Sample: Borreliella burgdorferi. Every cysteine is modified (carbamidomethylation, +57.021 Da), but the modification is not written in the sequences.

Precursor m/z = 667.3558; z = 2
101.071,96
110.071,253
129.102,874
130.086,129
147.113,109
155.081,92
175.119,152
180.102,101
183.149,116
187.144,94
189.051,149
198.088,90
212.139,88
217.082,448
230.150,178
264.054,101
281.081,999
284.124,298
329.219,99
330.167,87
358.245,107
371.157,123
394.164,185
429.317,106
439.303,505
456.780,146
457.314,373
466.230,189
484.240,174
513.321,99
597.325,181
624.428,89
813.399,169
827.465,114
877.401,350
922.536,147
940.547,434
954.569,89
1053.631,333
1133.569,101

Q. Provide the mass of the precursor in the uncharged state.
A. 1332.697 Da, from (m/z − 1.00728) × 2.

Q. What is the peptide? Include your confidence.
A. KTKVPGESLIM(+15.99)D
Match confidence: high, 99%

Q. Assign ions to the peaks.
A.
  155.081 PG internal
  212.139 b2-H2O
  217.082 y2-CH4SO
  230.150 b2
  281.081 y2
  284.124 PGE internal
  329.219 TKV internal
  330.167 y3-CH4SO
  358.245 b3
  371.157 PGES internal
  394.164 y3
  429.317 a4
  439.303 b4-H2O
  457.314 b4
  484.240 PGESL internal
  597.325 PGESLI internal
  813.399 y8-CH4SO
  827.465 b8
  877.401 y8
  922.536 b9-H2O
  940.547 b9
  1053.631 b10

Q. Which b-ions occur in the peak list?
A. b2, b3, b4, b8, b9 and b10.

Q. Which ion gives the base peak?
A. Identity of m/z 281.081: y2 - the last 2 residues (MD), charge 1+.